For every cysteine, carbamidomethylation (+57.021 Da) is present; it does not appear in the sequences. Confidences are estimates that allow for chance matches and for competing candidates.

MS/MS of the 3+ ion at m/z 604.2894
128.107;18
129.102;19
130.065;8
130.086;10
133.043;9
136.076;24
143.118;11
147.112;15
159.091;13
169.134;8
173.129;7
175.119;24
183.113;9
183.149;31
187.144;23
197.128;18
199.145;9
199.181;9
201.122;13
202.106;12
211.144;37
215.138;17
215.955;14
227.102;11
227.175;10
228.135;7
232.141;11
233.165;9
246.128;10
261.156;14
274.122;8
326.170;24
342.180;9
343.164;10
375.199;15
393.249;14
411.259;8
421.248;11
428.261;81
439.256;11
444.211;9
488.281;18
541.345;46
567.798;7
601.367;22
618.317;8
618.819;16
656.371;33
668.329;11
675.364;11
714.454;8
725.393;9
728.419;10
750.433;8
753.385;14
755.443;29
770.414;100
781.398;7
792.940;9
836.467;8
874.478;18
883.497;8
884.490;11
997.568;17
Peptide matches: {"MDYPEMGICIIINNK": "good"}
Modifications: only the fixed ones; Explained intensity: 16%; Bonds covered: 7 of 14; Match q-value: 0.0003; From protein: Caspase-3 (Casp3, P70677); Location: 39-53; Observed mass: 1809.846 Da
What each peak is:
| m/z | ion |
|---|---|
| 129.10 | y1-H2O |
| 130.09 | y1-NH3 |
| 133.04 | Imm-C(cam) |
| 136.08 | Imm-Y |
| 147.11 | y1 |
| 261.16 | y2 |
| 375.20 | y3 |
| 488.28 | y4 |
| 601.37 | y5 |
| 714.45 | y6 |
| 874.48 | y7 |

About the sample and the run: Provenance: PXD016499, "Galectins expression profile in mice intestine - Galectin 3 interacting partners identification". The sample material stems from Mus musculus. Sample details: strain: C57BL/6; material: jejunum enterocytes. The enzyme used for digestion was trypsin. Spectra were acquired by HCD fragmentation.